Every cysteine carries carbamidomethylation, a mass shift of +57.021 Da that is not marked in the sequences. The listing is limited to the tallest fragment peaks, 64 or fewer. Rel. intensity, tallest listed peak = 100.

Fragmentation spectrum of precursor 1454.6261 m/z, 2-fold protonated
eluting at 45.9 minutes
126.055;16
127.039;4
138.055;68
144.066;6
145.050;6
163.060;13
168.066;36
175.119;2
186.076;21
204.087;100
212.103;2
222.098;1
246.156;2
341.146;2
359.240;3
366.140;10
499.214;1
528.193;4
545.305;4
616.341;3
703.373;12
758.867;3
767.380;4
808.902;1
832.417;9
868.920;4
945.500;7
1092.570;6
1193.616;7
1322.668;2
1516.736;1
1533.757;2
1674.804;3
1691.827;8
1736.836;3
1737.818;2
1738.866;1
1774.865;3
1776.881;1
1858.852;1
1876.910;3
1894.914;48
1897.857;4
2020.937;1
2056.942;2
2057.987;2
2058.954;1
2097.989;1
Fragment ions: y1 +R 175.119, y2 +A 246.156, y3 +I 359.240, y5 +GE 545.305, y6 +A 616.341, y7 +S 703.373, y8 +E 832.417, y9 +L 945.500, y10 +F 1092.570, y11 +T 1193.616, y12 +E 1322.668, y14 +PN 1533.757, y14++ 767.380, b5 499.214, y14-NH3 1516.736, y14-NH3++ 758.867, HexNAc fragment 138.055, HexNAc fragment 144.066, HexNAc-2H2O 168.066, HexNAc-H2O 186.076, HexNAc 204.087, HexHexNAc 366.140, Hex2HexNAc 528.193, Y0 1691.827, Y1 1894.914, Y2 2097.989, internal-PN 212.103, internal-PNE 341.146
Proposed peptides:
1. ASPN[+1216.4229]ETFLESAGEIAR | 90%
Modifications: an N-glycan of composition HexNAc2Hex5 on N4; Calculated mass: 2907.2391 Da; Precursor mass error: -0.5 ppm; Share of listed intensity explained: 83%; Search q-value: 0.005; Neutral mass: 2907.238 Da; Residues whose order the peaks leave open: A1-S2, P3-N4, G12-E13

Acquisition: Experimental condition: material: conidial surface peptides (trypsin shaving); medium: potato dextrose agar. Enzymatic digestion was performed using trypsin. Note that the instrument was Q Exactive HF.